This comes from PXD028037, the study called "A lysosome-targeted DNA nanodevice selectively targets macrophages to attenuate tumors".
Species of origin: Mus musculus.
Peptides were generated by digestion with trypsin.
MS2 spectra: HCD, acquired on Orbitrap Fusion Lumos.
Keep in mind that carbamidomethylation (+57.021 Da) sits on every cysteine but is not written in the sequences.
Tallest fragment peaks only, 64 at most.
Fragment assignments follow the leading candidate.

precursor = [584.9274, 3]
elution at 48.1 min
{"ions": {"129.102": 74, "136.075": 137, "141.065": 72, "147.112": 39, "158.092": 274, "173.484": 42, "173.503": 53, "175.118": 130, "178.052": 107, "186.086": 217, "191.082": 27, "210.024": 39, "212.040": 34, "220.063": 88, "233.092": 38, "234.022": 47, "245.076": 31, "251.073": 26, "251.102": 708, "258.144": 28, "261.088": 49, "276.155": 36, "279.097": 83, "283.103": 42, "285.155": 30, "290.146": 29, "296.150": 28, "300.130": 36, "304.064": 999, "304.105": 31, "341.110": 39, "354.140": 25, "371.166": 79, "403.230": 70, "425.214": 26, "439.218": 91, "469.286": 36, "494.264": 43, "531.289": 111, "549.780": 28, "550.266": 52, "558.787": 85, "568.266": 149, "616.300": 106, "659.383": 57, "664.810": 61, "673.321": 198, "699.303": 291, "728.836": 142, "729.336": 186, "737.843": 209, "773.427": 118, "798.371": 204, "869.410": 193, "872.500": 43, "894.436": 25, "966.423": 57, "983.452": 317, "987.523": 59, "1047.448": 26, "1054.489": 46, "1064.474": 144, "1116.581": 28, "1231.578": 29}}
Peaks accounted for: 175.118 y1+ +R; 290.146 y2+ +D; 403.230 y3+ +L; 531.289 y4+ +Q; 659.383 y5+ +K; 773.427 y6+ +N; 872.500 y7+ +V; 987.523 y8+ +D; 494.264 y8++; 558.787 y9++ +E; 616.300 y10++ +D; 673.321 y11++ +N; 737.843 y12++ +E; 279.097 b2+ +DY; 158.092 y1-NH3+; 549.780 y9-H2O++; 664.810 y11-NH3++; 728.836 y12-H2O++; 729.336 y12-NH3++; 261.088 b2-H2O+; 251.102 a2+; 245.076 internal DE; 136.075 Imm-Y
Proposed sequence: DYENDEDVNKQLDR [0.99]
Molecular formula: C71H109N21O31
Mass error: +0.3 ppm
Matched intensity: 43%
Bond coverage: 12 of 13
Neutral mass: 1751.760 Da